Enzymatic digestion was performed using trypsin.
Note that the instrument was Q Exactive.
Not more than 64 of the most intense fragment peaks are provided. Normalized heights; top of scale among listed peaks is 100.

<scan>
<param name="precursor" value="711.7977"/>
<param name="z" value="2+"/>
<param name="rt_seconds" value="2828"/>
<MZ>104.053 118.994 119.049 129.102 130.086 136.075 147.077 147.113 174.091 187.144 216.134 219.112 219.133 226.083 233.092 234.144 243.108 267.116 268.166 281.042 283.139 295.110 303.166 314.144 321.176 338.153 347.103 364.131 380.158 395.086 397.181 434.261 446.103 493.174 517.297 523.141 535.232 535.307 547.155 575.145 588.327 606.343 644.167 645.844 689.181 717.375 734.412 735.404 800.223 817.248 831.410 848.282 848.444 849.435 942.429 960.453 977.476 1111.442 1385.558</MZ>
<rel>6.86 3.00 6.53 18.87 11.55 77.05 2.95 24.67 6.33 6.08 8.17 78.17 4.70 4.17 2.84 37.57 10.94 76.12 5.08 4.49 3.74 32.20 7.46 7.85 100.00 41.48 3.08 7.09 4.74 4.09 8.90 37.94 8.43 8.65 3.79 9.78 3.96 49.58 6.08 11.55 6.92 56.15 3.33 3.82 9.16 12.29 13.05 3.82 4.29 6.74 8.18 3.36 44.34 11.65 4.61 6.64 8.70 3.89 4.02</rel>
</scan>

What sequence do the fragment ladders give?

The precursor at m/z 711.7977, charge 2+, has a neutral mass of 1421.581 Da.

The y series is read from the C-terminus and starts from water plus a proton (19.018):
y1 147.113: +128.095 = K
y2 234.144: +87.031 = S
y3 321.176: +87.032 = S
y4 434.261: +113.085 = L/I
y5 535.307: +101.046 = T
y6 606.343: +71.036 = A
y8 848.444: +242.101 = a gap (could be N + Q, in either order)
Interval from the last y ion to the full peptide (MH+): 574.14 = an open gap

b ions: N-terminus first, starting mass one proton (1.007):
b2 295.110: +294.103 = a gap (could be F + M(+15.99), or M + Y, in either order)
b3 446.103: +150.993 = C(+47.98)
b4 575.145: +129.042 = E
b5 689.181: +114.036 = N
b6 817.248: +128.067 = Q

So far the sequence reads (294.103 Da)C(triox)ENQATLSSK, with masses in place of the unread parts. Any L could be I.

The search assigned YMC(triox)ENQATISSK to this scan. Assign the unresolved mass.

294.103 Da is YM, whose residues add up to 294.104.
Its calculated mass is 1421.580 Da, and the precursor gives 1421.581.

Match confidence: 90%
Fragment annotation: 104.053 immonium M, 129.102 y1-H2O+, 130.086 y1-NH3+, 136.075 immonium Y, 147.113 y1+, 216.134 y2-H2O+, 234.144 y2+, 243.108 internal-NQ, 267.116 a2+, 281.042 internal-C(triox)E, 295.110 b2+, 303.166 y3-H2O+, 314.144 internal-NQA, 321.176 y3+, 395.086 internal-C(triox)EN, 434.261 y4+, 446.103 b3+, 517.297 y5-H2O+, 523.141 internal-C(triox)ENQ, 535.307 y5+, 547.155 a4+, 575.145 b4+, 588.327 y6-H2O+, 606.343 y6+, 689.181 b5+, 717.375 y7-NH3+, 800.223 b6-NH3+, 817.248 b6+, 831.410 y8-NH3+, 848.444 y8+, 960.453 y9-NH3+, 1111.442 y10-NH3+